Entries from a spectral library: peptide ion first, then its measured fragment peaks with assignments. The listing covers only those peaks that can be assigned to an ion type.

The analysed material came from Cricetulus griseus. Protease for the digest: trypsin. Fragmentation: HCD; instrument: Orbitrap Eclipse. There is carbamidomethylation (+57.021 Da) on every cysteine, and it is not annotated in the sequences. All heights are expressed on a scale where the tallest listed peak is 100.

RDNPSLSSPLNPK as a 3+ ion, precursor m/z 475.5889
peak(129.102, 24) = y1-H2O+
peak(130.086, 7) = y1-NH3+
peak(147.113, 14) = y1+
peak(173.129, 7) = internal SL-CO
peak(201.124, 8) = internal SL
peak(244.166, 25) = y2+
peak(276.630, 63) = b5-H2O++
peak(277.119, 7) = b5-NH3++
peak(284.677, 34) = y5++
peak(285.636, 14) = b5++
peak(325.188, 31) = internal PLN
peak(333.174, 10) = b6-H2O++
peak(341.183, 10) = y3-NH3+
peak(358.209, 19) = y3+
peak(376.689, 7) = b7-H2O++
peak(386.179, 100) = b3+
peak(412.220, 7) = internal NPSL
peak(471.294, 10) = y4+
peak(542.269, 11) = a5+
peak(552.254, 67) = b5-H2O+
peak(568.347, 81) = y5+
peak(570.264, 72) = b5+
peak(655.372, 26) = y6+
peak(683.347, 31) = b6+
peak(742.410, 80) = y7+
peak(752.370, 16) = b7-H2O+
peak(770.380, 8) = b7+
peak(855.493, 26) = y8+
Match confidence: 99%

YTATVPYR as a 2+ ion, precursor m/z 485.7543
peak(136.076, 59) = Y immonium
peak(145.097, 3) = internal TA-CO
peak(173.092, 4) = internal TA
peak(173.129, 2) = internal TV-CO
peak(175.119, 8) = y1+
peak(183.113, 1) = internal TV-H2O
peak(201.124, 2) = internal TV
peak(233.129, 1) = internal PY-CO
peak(237.124, 48) = a2+
peak(247.108, 23) = b2-H2O+
peak(256.130, 3) = internal TAT-H2O
peak(261.124, 2) = internal PY
peak(265.119, 21) = b2+
peak(274.141, 2) = internal TAT
peak(318.146, 9) = b3-H2O+
peak(321.156, 1) = y2-NH3+
peak(338.183, 2) = y2+
peak(344.693, 2) = y6-H2O++
peak(395.218, 3) = y7-H2O++
peak(418.210, 14) = y3-NH3+
peak(419.194, 5) = b4-H2O+
peak(435.236, 44) = y3+
peak(437.205, 2) = b4+
peak(476.749, 3) = precursor-H2O++
peak(517.278, 1) = y4-NH3+
peak(518.263, 1) = b5-H2O+
peak(534.305, 17) = y4+
peak(635.353, 39) = y5+
peak(688.379, 6) = y6-H2O+
peak(706.389, 100) = y6+
peak(789.427, 4) = y7-H2O+
peak(807.437, 31) = y7+
Match confidence: 99%

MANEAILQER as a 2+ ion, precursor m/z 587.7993
peak(157.134, 47) = internal AI-CO
peak(173.092, 14) = internal EA-CO
peak(175.090, 39) = a2+
peak(175.119, 34) = y1+
peak(185.129, 73) = internal AI
peak(186.088, 8) = internal AN
peak(201.087, 27) = internal EA
peak(203.085, 28) = b2+
peak(216.098, 10) = internal NE-CO
peak(226.083, 9) = internal NE-H2O
peak(244.093, 25) = internal NE
peak(304.162, 13) = y2+
peak(315.131, 28) = internal ANE
peak(317.129, 23) = b3+
peak(386.168, 7) = internal ANEA
peak(418.177, 7) = a4+
peak(432.221, 31) = y3+
peak(446.171, 14) = b4+
peak(500.181, 8) = b5-NH3+
peak(517.209, 12) = b5+
peak(545.306, 89) = y4+
peak(578.800, 11) = precursor-H2O++
peak(658.390, 78) = y5+
peak(729.426, 100) = y6+
peak(858.469, 40) = y7+
peak(955.485, 9) = y8-NH3+
peak(972.512, 64) = y8+
peak(1026.523, 8) = y9-NH3+
peak(1043.547, 27) = y9+
Match confidence: 99%